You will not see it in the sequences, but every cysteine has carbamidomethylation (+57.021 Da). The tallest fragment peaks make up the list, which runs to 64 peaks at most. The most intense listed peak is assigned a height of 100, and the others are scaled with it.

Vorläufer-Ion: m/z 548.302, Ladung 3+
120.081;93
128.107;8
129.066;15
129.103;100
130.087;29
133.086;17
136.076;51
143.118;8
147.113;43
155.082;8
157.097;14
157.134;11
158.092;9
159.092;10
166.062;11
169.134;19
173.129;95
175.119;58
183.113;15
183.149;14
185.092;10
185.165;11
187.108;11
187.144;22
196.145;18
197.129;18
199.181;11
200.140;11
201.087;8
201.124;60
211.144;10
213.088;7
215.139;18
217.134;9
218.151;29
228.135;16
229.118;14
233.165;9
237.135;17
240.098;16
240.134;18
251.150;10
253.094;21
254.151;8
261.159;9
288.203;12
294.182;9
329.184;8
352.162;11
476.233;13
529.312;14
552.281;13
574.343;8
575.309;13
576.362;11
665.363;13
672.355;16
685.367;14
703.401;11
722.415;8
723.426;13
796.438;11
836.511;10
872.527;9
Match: SLVHDLFQKVEEAK (secure, 99%)
PTMs: none
Chemical formula: C74H119N19O23
Monoisotopic mass: 1641.8726 Da
Intensity explained: 46%
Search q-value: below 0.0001
From protein: Structural maintenance of chromosomes protein 4 (SMC4, Q9NTJ3)
Organism: Homo sapiens
Interpreted peaks:
120.081: imm F
129.103: y1-H2O
130.087: y1-NH3
147.113: y1
173.129: a2
183.113: b2-H2O
200.140: y2-H2O
201.124: b2
218.151: y2
329.184: y3-H2O
352.162: internal VHD
476.233: y4
552.281: b5
575.309: y5
665.363: b6
672.355: y11(2+)
703.401: y6

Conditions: Sample origin: Homo sapiens. Sample details: strain: Panc-1; material: pancreatic ductal adenocarcinoma cells; treatment: pull-down with bait Flag-PAI-1; extract: anti-Flag immunoprecipitate. Cleavage enzyme: trypsin. Instrument and fragmentation method: Q Exactive Plus, HCD.